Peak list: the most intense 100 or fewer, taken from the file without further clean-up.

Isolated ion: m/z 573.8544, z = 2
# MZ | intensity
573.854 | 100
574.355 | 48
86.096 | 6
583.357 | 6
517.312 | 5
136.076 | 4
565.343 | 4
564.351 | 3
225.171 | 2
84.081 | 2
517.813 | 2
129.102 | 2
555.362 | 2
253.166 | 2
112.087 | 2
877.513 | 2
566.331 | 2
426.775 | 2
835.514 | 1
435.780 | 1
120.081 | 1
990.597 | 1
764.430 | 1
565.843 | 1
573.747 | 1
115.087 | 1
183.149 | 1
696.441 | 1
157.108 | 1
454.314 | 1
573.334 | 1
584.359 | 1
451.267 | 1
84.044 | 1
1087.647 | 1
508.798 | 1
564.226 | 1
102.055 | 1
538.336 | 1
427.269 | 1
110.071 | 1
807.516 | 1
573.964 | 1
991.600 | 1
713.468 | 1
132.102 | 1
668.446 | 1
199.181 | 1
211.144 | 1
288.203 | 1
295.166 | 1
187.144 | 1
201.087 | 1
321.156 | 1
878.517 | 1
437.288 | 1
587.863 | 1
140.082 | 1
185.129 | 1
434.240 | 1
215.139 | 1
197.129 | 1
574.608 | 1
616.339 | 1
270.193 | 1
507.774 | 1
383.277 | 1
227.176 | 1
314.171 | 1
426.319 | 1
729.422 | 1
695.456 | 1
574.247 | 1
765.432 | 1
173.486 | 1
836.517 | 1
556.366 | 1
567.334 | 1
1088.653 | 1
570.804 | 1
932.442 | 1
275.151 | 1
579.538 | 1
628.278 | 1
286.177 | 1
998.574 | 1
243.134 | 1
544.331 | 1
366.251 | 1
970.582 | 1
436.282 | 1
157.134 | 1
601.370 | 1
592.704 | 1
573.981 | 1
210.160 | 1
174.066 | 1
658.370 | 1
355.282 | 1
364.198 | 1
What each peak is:
  84.044 immonium E-H2O
  86.096 immonium L/I
  102.055 immonium E
  112.087 immonium R-NH3
  132.102 y1
  136.076 immonium Y
  157.134 internal-LA-CO
  185.129 internal-LA
  199.181 internal-LL-CO
  201.087 internal-AE
  215.139 internal-EI-CO
  227.176 internal-LL
  243.134 internal-EI
  253.166 b2-NH3
  270.193 b2
  295.166 y2
  314.171 internal-LAE
  355.282 a3
  366.251 b3-NH3
  383.277 b3
  426.319 a4
  426.775 b7^2+
  434.240 y3-NH3
  437.288 b4-NH3
  451.267 y3
  454.314 b4
  555.362 a5
  556.366 a5 isotope
  564.351 y4
  565.343 precursor-NH3^2+
  565.843 precursor-NH3^2+ isotope
  566.331 b5-NH3
  567.334 b5-NH3 isotope
  573.854 precursor^2+
  583.357 b5
  584.359 b5 isotope
  668.446 a6
  696.441 b6
  764.430 y6
  765.432 y6 isotope
  835.514 b7-NH3
  836.517 b7-NH3 isotope
  877.513 y7
  878.517 y7 isotope
  990.597 y8
  991.600 y8 isotope
  998.574 b8-NH3
Proposed sequence: RLLAEIRYL
Estimated confidence: 0.99
Other possibilities: none close
Explained intensity: 63% | Cleavages seen: 8 of 8 | Protein match: Actin-related protein 10 (ACTR10, Q9NZ32) | Location: 318-326 | Protein's organism: Homo sapiens | Neutral mass: 1145.694 Da | Stretches of unproven order: none

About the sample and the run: The material is from Homo sapiens. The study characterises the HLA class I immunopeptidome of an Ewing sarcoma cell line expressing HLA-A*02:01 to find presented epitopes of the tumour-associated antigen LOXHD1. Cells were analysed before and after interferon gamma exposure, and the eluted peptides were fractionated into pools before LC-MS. Sample conditions: run type: fraction series; strain: SK-N-MC expressing HLA-A*02:01; material: cells; health: Ewing sarcoma; treatment: interferon gamma; dose: 100 IU/mL; time: 24 h; extract: HLA class I peptides (bb7.2 immunoprecipitation); fraction: 9. Protease digestion: not performed. Acquired on Orbitrap Fusion with HCD.